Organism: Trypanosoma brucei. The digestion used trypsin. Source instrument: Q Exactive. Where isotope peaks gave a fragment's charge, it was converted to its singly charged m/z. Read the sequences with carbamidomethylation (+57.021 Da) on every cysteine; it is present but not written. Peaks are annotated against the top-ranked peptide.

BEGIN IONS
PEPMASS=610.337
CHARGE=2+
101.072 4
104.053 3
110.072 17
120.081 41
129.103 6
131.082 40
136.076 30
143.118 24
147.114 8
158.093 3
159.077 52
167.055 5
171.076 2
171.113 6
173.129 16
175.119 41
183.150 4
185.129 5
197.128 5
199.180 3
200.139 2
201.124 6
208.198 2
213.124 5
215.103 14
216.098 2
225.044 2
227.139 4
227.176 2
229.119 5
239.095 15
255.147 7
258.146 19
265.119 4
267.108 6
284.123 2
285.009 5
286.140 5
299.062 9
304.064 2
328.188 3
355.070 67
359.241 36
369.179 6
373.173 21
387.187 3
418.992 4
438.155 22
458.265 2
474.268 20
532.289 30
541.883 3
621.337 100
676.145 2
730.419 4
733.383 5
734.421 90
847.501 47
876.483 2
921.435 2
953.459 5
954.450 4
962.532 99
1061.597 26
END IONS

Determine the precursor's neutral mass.
1218.659 Da, obtained as 2 × (m/z − 1.00728).

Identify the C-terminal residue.
Arginine, written R.

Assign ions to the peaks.
621.34 y5, 962.53 y8, 734.42 y6, 159.08 b2, 847.50 y7, 120.08 immonium F, 175.12 y1, 131.08 a2, 359.24 y3, 1061.60 y9, 143.12 internal AV-CO, 373.17 b4, 474.27 y4, 258.15 b3, 215.10 internal VD, 171.11 internal AV, 201.12 internal DL-CO, 185.13 internal AL, 229.12 internal DL, 286.14 internal AVD, 158.09 y1-NH3, 328.19 internal VDL, 199.18 internal LL-CO, 227.18 internal LL

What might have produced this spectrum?
SAVDLLFDALR (secure)

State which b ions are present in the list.
b2, b3 and b4.

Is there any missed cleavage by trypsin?
No missed sites.

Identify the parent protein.
Peptidase T, putative (Tb07.2F2.590, Q57VI4), residues 324 to 334.

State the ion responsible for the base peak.
The signal at m/z 621.337 corresponds to y5, namely the last 5 residues (FDALR), charge 1+.